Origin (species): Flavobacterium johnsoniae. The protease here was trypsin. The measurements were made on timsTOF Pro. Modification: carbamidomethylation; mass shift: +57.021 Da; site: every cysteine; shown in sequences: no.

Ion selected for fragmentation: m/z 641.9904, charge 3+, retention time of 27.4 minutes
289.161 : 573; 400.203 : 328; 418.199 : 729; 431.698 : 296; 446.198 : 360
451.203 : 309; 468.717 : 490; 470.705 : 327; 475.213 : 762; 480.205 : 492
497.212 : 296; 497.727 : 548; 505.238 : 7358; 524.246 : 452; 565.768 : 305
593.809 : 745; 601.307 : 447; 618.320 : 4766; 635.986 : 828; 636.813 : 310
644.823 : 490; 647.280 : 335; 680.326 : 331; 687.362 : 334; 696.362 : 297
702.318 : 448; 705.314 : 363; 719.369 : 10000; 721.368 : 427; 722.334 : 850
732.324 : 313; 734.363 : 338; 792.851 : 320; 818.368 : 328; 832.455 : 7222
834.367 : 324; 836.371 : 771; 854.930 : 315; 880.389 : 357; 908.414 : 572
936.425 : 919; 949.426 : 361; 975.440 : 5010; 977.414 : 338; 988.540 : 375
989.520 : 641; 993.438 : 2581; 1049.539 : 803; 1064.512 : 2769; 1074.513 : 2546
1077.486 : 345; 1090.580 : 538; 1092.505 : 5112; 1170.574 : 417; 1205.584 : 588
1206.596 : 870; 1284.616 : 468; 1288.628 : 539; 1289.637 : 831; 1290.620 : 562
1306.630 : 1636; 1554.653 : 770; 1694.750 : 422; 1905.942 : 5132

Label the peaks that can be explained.
y2 +NR 289.161
y3 +E 418.199
y4 +S 505.238
y5 +I 618.320
y6 +T 719.369
y7 +L 832.455
y9 +GV 988.540
y15^2 854.930
b8 936.425
b8^2 468.717
b9 +G 993.438
b10 +V 1092.505
b11 +L 1205.584
b12 +T 1306.630
y11-17^2 593.809
b9-18 975.440
b10-18 1074.513
b12-18 1288.628
b12-17 1289.637
b12-18^2 644.823
a10 1064.512
p-18^3 635.986
b11 isotope 1206.596

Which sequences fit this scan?
TNRYDANTGVLTISENR
Confidence: 99%

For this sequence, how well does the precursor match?
Since the calculated m/z is 641.9888, the error works out to +2.5 ppm.

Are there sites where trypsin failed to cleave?
Yes, 1; the enzyme did not cut after R3.

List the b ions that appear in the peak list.
b8, b9, b10, b11 and b12.

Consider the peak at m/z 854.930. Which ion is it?
Identity of m/z 854.930: y15^2 - the last 15 residues (RYDANTGVLTISENR), charge 2+.